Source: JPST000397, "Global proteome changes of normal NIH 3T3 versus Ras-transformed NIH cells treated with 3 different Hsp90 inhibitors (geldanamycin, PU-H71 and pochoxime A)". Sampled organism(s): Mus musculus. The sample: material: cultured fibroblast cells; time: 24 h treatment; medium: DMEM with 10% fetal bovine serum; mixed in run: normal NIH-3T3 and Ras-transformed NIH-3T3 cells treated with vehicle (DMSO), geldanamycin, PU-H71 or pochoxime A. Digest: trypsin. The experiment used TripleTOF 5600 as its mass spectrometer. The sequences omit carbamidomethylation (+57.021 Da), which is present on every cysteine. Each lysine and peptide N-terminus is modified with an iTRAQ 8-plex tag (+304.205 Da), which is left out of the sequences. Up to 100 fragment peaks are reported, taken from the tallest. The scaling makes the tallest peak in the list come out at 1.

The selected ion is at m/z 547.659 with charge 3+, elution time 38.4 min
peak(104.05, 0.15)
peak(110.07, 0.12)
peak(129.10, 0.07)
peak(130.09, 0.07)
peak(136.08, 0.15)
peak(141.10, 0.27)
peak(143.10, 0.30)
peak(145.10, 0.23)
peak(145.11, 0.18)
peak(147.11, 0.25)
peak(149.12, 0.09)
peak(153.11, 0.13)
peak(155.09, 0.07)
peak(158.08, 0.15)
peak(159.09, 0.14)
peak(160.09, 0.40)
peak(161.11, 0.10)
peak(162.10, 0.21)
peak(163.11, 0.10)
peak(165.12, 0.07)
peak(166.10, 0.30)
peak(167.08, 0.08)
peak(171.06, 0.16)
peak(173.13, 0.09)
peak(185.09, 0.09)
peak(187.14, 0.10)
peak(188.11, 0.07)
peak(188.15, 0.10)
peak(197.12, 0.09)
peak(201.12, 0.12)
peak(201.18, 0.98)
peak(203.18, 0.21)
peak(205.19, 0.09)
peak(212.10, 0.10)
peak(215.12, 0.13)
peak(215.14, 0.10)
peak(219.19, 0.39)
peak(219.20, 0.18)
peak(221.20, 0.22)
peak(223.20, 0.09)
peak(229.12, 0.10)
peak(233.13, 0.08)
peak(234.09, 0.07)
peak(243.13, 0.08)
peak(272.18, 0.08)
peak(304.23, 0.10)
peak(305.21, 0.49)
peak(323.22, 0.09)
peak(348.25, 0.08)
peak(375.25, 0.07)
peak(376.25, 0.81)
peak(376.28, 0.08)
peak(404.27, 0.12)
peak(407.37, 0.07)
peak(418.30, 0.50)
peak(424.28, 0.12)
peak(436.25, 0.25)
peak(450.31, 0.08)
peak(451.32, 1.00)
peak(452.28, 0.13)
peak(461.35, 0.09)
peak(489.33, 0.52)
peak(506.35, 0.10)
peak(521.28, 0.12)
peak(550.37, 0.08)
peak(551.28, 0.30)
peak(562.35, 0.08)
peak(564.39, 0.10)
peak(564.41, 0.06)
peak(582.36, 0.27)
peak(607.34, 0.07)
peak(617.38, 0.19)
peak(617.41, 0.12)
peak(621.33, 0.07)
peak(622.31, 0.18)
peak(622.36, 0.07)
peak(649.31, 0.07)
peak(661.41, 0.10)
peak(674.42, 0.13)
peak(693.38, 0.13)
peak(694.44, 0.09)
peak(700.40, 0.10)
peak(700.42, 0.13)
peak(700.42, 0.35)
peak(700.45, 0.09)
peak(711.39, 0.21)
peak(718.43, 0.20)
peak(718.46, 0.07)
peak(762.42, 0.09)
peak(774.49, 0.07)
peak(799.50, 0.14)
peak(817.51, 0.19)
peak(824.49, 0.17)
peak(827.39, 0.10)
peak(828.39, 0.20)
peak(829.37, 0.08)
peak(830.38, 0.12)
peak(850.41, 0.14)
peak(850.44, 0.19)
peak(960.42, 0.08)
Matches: {"ALQTVIEMK": 0.90}
Calculated monoisotopic mass: 1639.9792 Da | Matched intensity: 29% | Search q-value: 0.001 | Observed mass: 1639.955 Da | Residues the ladder does not order: none
Annotated peaks:
imm(M) 104.05
intact tag 305.21
a1+ 348.25
b1+ 376.25
y1+ 451.32
a2+ 461.35
b2+ 489.33
y2+ 582.36
b3+ 617.38
y3-H2O+ 693.38
b4-H2O+ 700.42
y3+ 711.39
b4+ 718.43
b5-H2O+ 799.50
b5+ 817.51
y4+ 824.49